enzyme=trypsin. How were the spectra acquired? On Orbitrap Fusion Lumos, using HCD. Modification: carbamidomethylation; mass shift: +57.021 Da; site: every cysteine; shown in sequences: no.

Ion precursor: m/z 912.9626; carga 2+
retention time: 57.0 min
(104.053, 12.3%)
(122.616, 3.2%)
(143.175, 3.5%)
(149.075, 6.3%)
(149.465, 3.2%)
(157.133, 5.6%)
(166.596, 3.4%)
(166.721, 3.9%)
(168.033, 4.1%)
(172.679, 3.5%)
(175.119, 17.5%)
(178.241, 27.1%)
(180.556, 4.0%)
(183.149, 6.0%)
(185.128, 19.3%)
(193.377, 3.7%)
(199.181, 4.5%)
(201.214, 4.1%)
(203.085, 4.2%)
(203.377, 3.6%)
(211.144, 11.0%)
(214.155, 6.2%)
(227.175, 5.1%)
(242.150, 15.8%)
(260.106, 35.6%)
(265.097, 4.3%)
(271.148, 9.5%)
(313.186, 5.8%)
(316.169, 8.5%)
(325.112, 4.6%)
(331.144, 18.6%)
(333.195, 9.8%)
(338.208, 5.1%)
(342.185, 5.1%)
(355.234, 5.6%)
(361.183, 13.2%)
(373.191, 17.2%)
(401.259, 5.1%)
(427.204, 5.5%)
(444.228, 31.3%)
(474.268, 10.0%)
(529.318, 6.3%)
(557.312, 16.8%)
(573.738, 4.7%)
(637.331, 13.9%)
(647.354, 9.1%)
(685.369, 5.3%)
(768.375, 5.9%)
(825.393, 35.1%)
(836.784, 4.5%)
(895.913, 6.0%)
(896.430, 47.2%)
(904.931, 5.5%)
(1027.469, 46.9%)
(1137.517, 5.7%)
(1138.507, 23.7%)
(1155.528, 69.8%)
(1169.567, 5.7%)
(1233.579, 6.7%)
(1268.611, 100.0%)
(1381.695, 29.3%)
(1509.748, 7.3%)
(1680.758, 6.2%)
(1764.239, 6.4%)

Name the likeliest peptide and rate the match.
LAMQIIQMAGMYLGER - confident, 99%

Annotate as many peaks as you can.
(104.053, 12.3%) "Imm-M"
(122.616, 3.2%) "none"
(143.175, 3.5%) "none"
(149.075, 6.3%) "none"
(149.465, 3.2%) "none"
(157.133, 5.6%) "a(2)"
(166.596, 3.4%) "none"
(166.721, 3.9%) "none"
(168.033, 4.1%) "none"
(172.679, 3.5%) "none"
(175.119, 17.5%) "y(1)"
(178.241, 27.1%) "none"
(180.556, 4.0%) "none"
(183.149, 6.0%) "none"
(185.128, 19.3%) "b(2)"
(193.377, 3.7%) "none"
(199.181, 4.5%) "II-CO internal"
(201.214, 4.1%) "none"
(203.085, 4.2%) "AM internal"
(203.377, 3.6%) "none"
(211.144, 11.0%) "none"
(214.155, 6.2%) "QI-CO internal"
(227.175, 5.1%) "II internal"
(242.150, 15.8%) "QI internal"
(260.106, 35.6%) "MQ internal"
(265.097, 4.3%) "none"
(271.148, 9.5%) "none"
(313.186, 5.8%) "none"
(316.169, 8.5%) "b(3)"
(325.112, 4.6%) "none"
(331.144, 18.6%) "AMQ internal"
(333.195, 9.8%) "none"
(338.208, 5.1%) "none"
(342.185, 5.1%) "none"
(355.234, 5.6%) "QII internal"
(361.183, 13.2%) "y(3)"
(373.191, 17.2%) "MQI internal"
(401.259, 5.1%) "none"
(427.204, 5.5%) "b(4)-NH3"
(444.228, 31.3%) "b(4)"
(474.268, 10.0%) "y(4)"
(529.318, 6.3%) "a(5)"
(557.312, 16.8%) "b(5)"
(573.738, 4.7%) "none"
(637.331, 13.9%) "y(5)"
(647.354, 9.1%) "none"
(685.369, 5.3%) "none"
(768.375, 5.9%) "y(6)"
(825.393, 35.1%) "y(7)"
(836.784, 4.5%) "none"
(895.913, 6.0%) "none"
(896.430, 47.2%) "y(8)"
(904.931, 5.5%) "none"
(1027.469, 46.9%) "y(9)"
(1137.517, 5.7%) "y(10)-H2O"
(1138.507, 23.7%) "y(10)-NH3"
(1155.528, 69.8%) "y(10)"
(1169.567, 5.7%) "none"
(1233.579, 6.7%) "none"
(1268.611, 100.0%) "y(11)"
(1381.695, 29.3%) "y(12)"
(1509.748, 7.3%) "y(13)"
(1680.758, 6.2%) "none"
(1764.239, 6.4%) "none"

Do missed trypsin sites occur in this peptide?
None were missed.